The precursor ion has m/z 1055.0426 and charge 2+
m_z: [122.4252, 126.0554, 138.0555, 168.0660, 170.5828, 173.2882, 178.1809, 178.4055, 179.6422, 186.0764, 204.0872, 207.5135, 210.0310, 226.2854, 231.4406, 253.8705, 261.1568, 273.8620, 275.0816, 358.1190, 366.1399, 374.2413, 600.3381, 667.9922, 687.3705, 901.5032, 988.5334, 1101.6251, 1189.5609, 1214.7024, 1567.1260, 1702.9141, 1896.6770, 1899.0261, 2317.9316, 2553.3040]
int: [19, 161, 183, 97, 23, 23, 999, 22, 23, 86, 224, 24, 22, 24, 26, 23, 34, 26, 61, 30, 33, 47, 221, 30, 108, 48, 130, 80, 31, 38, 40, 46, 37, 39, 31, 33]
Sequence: GLRNC(+57.02)T(+79.97)LLLSTLSPELGGK
Reliability: 0.90
Mods: carbamidomethylation on C5 and phosphorylation on T6 | Formula: C87H154N25O31PS | Mass error: +0.3 ppm | Share of listed intensity explained: 23% | Cleavages seen: 8 of 18 | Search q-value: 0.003 | Taxon: Mus musculus | Specificity: one end was not made by the enzyme | Order not fixed by the main ion series: G1-L7, T11-L12, P14-E15, G17-K19
Labelled peaks: y3 (261.1568), y4 (374.2413), y6 (600.3381), y7 (687.3705), y9 (901.5032), y10 (988.5334), y11 (1101.6251), y12 (1214.7024)

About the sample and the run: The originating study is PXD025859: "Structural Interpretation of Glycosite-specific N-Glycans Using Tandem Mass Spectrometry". The sample: organism: Mus musculus; material: brain; treatment: fucosidase. Digested with trypsin. These are HCD spectra acquired on Orbitrap Fusion Lumos.